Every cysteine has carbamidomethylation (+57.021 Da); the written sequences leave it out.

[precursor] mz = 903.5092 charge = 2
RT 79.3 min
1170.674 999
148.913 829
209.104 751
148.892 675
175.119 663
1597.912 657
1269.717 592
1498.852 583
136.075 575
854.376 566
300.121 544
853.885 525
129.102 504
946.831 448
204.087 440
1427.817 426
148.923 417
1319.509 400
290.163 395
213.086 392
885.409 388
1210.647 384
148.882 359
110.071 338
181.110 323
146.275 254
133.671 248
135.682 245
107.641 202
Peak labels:
m/z 110.071: immonium H
m/z 175.119: y1
m/z 181.110: a2
m/z 209.104: b2
m/z 290.163: b3-H2O
m/z 1170.674: y12
m/z 1269.717: y13
m/z 1427.817: y15
m/z 1498.852: y16
m/z 1597.912: y17
Proposed peptides:
1. HAVASAVAATGLPALVMAR, probability 90%
Molecular formula: C79H136N24O22S | Calculated mass: 1804.9982 Da | Explained intensity: 41% | Order not fixed by the main ion series: H1-A2, S5-A6, A8-A18

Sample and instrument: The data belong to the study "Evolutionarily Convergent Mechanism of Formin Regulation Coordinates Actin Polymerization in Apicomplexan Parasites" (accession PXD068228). Organism(s): Toxoplasma gondii ME49. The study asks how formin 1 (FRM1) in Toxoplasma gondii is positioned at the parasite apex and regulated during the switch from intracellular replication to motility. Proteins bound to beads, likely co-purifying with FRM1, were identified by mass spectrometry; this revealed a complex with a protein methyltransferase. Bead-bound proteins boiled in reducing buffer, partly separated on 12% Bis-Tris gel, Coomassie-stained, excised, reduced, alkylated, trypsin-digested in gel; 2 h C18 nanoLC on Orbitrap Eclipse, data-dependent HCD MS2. Experimental condition: strain: ME49; extract: in-gel tryptic digest. Cleavage enzyme: trypsin. Recorded on Orbitrap Eclipse.